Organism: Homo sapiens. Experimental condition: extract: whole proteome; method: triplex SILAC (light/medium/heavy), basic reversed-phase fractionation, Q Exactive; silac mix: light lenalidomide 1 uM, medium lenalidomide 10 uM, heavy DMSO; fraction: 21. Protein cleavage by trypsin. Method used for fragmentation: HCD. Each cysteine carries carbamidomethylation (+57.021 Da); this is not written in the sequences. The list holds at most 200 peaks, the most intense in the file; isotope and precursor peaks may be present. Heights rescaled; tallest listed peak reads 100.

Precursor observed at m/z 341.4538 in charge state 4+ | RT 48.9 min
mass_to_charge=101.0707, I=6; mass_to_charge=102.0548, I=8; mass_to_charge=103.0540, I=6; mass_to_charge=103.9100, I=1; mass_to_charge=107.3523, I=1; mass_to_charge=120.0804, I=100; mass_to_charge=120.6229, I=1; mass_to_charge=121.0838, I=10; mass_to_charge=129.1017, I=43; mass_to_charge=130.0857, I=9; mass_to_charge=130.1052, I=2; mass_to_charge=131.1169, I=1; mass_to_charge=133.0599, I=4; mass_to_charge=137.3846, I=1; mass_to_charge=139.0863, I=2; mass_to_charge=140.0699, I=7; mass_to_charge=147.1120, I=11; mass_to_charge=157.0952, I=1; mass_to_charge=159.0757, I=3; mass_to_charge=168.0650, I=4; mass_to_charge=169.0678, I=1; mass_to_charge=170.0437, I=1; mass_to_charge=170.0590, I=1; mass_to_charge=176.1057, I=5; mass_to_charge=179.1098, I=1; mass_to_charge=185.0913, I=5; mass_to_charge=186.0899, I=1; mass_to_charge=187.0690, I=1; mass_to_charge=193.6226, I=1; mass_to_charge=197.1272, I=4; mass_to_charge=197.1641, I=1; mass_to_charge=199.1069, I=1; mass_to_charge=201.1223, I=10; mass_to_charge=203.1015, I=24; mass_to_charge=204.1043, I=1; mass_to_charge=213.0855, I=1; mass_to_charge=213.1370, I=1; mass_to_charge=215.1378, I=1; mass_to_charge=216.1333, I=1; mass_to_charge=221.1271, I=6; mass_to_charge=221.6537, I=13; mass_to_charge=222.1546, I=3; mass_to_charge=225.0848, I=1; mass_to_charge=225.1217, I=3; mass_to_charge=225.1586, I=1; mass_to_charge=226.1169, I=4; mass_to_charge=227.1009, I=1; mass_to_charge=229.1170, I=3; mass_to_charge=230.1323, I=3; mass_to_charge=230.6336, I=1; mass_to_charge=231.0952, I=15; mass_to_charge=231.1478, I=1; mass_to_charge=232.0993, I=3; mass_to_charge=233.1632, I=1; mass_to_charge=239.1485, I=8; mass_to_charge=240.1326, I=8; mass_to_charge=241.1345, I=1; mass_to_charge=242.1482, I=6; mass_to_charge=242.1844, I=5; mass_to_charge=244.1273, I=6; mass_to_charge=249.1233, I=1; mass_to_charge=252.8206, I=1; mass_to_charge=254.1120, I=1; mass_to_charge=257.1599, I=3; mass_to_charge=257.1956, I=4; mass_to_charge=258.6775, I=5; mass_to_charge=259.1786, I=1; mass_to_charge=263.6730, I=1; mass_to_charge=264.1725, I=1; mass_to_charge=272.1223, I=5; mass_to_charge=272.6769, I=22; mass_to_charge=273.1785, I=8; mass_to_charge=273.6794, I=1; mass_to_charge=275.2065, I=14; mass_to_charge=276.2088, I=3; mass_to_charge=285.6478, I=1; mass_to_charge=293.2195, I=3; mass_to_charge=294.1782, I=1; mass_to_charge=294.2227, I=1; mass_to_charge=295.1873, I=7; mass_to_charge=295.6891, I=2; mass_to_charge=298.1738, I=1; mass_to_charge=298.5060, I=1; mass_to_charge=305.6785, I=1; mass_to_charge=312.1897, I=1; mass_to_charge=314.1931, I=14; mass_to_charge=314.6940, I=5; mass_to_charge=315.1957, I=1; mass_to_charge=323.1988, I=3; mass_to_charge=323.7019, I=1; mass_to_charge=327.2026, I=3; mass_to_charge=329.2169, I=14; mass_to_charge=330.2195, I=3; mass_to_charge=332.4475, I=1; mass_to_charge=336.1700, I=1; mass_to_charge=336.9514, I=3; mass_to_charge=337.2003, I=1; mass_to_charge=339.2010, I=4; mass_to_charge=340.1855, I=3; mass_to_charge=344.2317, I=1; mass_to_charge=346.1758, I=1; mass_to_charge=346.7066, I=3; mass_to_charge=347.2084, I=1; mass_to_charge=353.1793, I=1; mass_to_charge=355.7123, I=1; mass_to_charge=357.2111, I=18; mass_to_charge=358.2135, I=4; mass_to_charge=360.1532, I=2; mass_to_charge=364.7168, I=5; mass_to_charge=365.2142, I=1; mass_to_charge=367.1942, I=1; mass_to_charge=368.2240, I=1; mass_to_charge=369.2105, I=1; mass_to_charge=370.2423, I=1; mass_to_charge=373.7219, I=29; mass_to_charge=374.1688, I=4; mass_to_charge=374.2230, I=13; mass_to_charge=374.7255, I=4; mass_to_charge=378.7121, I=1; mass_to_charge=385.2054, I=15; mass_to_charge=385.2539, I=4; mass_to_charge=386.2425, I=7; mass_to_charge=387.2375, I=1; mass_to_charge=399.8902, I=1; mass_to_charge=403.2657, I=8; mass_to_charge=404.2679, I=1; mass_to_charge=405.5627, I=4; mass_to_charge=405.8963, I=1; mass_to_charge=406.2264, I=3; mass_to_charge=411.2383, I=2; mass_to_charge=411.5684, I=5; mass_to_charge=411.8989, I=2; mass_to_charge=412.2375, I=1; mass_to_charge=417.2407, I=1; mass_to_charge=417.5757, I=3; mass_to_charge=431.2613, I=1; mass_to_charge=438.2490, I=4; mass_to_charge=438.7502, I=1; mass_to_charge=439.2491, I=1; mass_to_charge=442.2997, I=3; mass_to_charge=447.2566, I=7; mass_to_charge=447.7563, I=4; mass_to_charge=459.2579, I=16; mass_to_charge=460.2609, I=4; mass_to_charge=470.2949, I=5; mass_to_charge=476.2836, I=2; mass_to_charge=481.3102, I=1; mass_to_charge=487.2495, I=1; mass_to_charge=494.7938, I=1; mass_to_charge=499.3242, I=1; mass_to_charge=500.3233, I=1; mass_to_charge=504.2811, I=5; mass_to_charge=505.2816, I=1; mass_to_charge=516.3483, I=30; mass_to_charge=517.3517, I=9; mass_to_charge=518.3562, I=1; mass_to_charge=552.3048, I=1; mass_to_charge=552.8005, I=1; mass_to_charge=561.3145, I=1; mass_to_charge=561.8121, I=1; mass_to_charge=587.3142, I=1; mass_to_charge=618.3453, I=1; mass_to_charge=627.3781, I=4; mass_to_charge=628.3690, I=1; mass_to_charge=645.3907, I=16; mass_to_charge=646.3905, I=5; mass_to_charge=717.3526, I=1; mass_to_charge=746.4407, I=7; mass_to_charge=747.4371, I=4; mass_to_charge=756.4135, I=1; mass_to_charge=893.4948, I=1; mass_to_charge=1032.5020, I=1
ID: LKDLFTELQKK (near certain)
Mass error: -4.2 ppm
Protein: Integrin alpha-L (ITGAL, P20701)
Position in protein: 320-330
Observed mass: 1361.786 Da
Labelled peaks: imm(Q) (101.0707), imm(E) (102.0548), imm(F) (120.0804), imm(F) M+1 (121.0838), y1-H2O (129.1017), y1-NH3 (130.0857), y1-H2O M+1 (130.1052), y1 (147.1120), b3^2+ (179.1098), y3-NH3^2+ (193.6226), internal-DL-CO (201.1223), internal-TE-CO (203.1015), internal-TE-CO M+1 (204.1043), internal-TE-H2O (213.0855), internal-KD-CO (216.1333), internal-FT-CO (221.1271), b2-NH3 (225.1586), internal-DL (229.1170), internal-TE (231.0952), internal-TE M+1 (232.0993), internal-LQ (242.1482), b2 (242.1844), internal-KD (244.1273), internal-FT (249.1233), internal-QK (257.1599), y2-H2O (257.1956), y4^2+ (258.6775), y4^2+ M+1 (259.1786), y2 (275.2065), y2 M+1 (276.2088), y7^3+ (298.5060), y5-H2O^2+ (314.1931), y5-H2O^2+ M+1 (314.6940), y5-H2O^2+ M+2 (315.1957), y5^2+ (323.1988), y5^2+ M+1 (323.7019), a3 (329.2169), a3 M+1 (330.2195), precursor-H2O^4+ (336.9514), precursor-NH3^4+ (337.2003), b3-H2O (339.2010), b3 (357.2111), b3 M+1 (358.2135), y6-H2O^2+ (364.7168), internal-LQK (370.2423), y6^2+ (373.7219), y6^2+ M+1 (374.2230), y6^2+ M+2 (374.7255), y3-H2O (385.2539), y3-NH3 (386.2425), y3 (403.2657), y3 M+1 (404.2679), y10^3+ (417.2407), y7-H2O^2+ (438.2490), y7-H2O^2+ M+1 (438.7502), y7-H2O^2+ M+2 (439.2491), a4 (442.2997), y7^2+ (447.2566), y7^2+ M+1 (447.7563), b4 (470.2949), y8-H2O^2+ (494.7938), y4-NH3 (499.3242), internal-KDLF (504.2811), internal-KDLF M+1 (505.2816), y4 (516.3483), y4 M+1 (517.3517), y4 M+2 (518.3562), y9-H2O^2+ (552.3048), y9-NH3^2+ (552.8005), y9^2+ (561.3145), y9^2+ M+1 (561.8121), y5-H2O (627.3781), y5-NH3 (628.3690), y5 (645.3907), y5 M+1 (646.3905), y6 (746.4407)